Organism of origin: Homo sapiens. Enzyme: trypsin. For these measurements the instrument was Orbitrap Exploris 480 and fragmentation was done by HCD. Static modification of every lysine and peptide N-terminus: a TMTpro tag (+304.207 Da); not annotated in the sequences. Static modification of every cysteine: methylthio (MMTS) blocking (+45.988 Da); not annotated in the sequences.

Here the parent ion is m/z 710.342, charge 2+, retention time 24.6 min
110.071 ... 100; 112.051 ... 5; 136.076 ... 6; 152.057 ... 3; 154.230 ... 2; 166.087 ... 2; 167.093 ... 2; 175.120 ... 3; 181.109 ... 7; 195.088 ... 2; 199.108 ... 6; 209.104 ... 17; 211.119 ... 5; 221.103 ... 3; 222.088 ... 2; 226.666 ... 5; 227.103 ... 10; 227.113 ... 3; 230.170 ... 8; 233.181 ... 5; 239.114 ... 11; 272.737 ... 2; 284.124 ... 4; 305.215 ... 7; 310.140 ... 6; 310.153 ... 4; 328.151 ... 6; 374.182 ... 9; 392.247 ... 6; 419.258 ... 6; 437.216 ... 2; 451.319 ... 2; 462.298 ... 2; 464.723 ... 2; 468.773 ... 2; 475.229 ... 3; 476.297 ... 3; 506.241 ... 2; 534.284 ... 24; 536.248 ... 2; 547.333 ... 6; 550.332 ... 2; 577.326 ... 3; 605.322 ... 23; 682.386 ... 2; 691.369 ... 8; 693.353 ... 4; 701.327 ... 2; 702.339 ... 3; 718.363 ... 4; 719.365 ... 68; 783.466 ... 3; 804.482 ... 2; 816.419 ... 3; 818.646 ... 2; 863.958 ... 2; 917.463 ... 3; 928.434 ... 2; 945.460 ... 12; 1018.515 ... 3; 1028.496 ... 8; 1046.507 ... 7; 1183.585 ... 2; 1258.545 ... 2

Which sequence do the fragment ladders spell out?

Precursor neutral mass is 1418.669 Da (m/z 710.342, charge state 2+).

The y series goes from the C-terminus, and its starting value is water plus a proton (19.018):
y1 166.087: +147.069 = F
y3 374.182: +208.095 = perhaps A + H (order unknown)
y4 475.229: +101.047 = T
y6 701.327: +226.098 = perhaps E + P (order unknown)
Last y ion to MH+: 718.35 = a stretch of undetermined residues

We read the b series from the N-terminus, starting from a proton (1.007):
b1 419.258: +418.251 = N with the terminal +304.21
b2 534.284: +115.026 = D
b3 605.322: +71.038 = A
b4 719.365: +114.043 = N
b5 816.419: +97.054 = P
b6 945.460: +129.041 = E
b7 1046.507: +101.047 = T
The last b ion falls 355.16 short of MH+ minus water, which corresponds to a stretch of undetermined residues

These steps get as far as NDANPET[gap 208.095]F, leaving the gaps open.

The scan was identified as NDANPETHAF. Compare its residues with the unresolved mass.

208.095 = HA (calculated 208.096)
Calculated mass 1418.675 Da; observed 1418.669 Da.

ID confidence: 99%
Annotated peaks:
* 166.087 = y1 +F
* 374.182 = y3 +HA
* 475.229 = y4 +T
* 701.327 = y6 +PE
* 419.258 = b1 +N
* 534.284 = b2 +D
* 605.322 = b3 +A
* 719.365 = b4 +N
* 816.419 = b5 +P
* 945.460 = b6 +E
* 1046.507 = b7 +T
* 702.339 = b4-NH3
* 928.434 = b6-NH3
* 1028.496 = b7-H2O
* 577.326 = a3
* 691.369 = a4
* 917.463 = a6
* 1018.515 = a7
* 181.109 = internal-HA-CO
* 199.108 = internal-PE-CO
* 209.104 = internal-HA
* 211.119 = internal-TH-CO
* 221.103 = internal-TH-H2O
* 227.103 = internal-PE
* 239.114 = internal-TH
* 310.140 = internal-PET-H2O
* 310.153 = internal-THA
* 328.151 = internal-PET
* 536.248 = internal-PETHA
* 110.071 = imm(H)
* 305.215 = whole tag